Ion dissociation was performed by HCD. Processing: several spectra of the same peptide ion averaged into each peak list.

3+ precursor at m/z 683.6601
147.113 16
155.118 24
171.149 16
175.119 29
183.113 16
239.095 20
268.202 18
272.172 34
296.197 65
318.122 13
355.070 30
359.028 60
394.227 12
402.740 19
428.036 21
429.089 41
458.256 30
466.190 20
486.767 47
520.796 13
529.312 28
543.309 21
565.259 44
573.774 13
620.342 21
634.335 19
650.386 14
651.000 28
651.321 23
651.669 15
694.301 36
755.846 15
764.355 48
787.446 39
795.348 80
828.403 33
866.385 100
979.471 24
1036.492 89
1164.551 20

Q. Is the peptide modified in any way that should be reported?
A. Yes (phosphorylation on S1 and carbamidomethylation on C16).

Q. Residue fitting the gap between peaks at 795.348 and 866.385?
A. Between the peaks lies a gap of 71.037, matching alanine (A), for which the residue mass is 71.037.

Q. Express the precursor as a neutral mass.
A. 2047.958 Da, obtained as 3 × (m/z − 1.00728).

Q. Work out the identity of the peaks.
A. y1 175.119; b2-H3PO4 183.113; b3-H3PO4 296.197; y2-NH3 318.122; b7-H3PO4²⁺ 394.227; b8-H3PO4²⁺ 458.256; y3 466.190; b9-H3PO4²⁺ 486.767; b10-H3PO4²⁺ 543.309; y4 565.259; y10-H2O²⁺ 573.774; b6-H3PO4 650.386; precursor-H3PO4³⁺ 651.000; y5 694.301; y13-NH3²⁺ 755.846; y13²⁺ 764.355; b7-H3PO4 787.446; y6 795.348; y14²⁺ 828.403; y7 866.385; y8 979.471; y9 1036.492; y10 1164.551

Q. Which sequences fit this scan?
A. S[+79.9663]LLKPEHQGLATEVMC[+57.0215]R [almost certain]

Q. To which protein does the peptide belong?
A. Selenide, water dikinase (selD, P16456), residues 192 to 208.

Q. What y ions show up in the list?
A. y1, y3, y4, y5, y6, y7, y8, y9, y10, y13 and y14.

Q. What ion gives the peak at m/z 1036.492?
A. The identity of the m/z 1036.492 peak is y9: the last 9 residues (GLATEVMCR), charge 1+.